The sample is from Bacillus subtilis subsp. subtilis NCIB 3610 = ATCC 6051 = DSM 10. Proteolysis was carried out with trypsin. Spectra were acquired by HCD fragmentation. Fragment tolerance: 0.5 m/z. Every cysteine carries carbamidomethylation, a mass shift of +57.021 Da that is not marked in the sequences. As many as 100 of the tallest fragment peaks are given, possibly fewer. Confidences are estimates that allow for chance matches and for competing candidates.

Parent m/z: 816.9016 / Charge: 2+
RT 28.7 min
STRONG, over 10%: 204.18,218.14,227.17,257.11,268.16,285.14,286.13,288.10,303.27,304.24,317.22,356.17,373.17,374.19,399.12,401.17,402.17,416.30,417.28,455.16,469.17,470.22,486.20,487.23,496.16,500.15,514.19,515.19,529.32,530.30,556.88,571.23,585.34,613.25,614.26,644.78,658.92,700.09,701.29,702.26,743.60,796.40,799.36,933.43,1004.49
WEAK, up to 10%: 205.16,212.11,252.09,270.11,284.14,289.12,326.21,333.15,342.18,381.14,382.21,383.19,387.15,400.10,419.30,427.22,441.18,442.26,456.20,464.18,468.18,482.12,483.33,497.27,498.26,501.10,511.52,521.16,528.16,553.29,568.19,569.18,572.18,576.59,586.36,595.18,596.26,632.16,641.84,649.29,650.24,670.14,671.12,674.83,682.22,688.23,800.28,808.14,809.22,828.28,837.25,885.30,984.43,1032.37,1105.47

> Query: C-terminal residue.
K = lysine.

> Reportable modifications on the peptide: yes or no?
None.

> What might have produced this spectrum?
FHNETAHFQGFVAK - confident

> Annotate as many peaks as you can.
285.14 b2 | 585.34 b10^2 | 399.12 b3 | 218.14 y2 | 257.11 a2 | 743.60 y13^2 | 500.15 a4 | 1004.49 y9 | 796.40 y7 | 933.43 y8 | 317.22 y3 | 553.29 y10^2 | 837.25 b7 | 521.16 y5 | 674.83 y12^2 | 381.14 b3-H2O | 649.29 y6 | 1105.47 y10 | 400.10 b3 M+1 | 528.16 b4 | 464.18 y4 | 984.43 b8 | 682.22 b6-H2O

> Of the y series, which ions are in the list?
y2, y3, y4, y5, y6, y7, y8, y9, y10, y12 and y13.

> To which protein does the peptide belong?
Putative monooxygenase YcnE (ycnE, P94425), residues 64 to 77.

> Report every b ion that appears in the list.
b2, b3, b4, b7, b8 and b10.

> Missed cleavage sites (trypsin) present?
None present.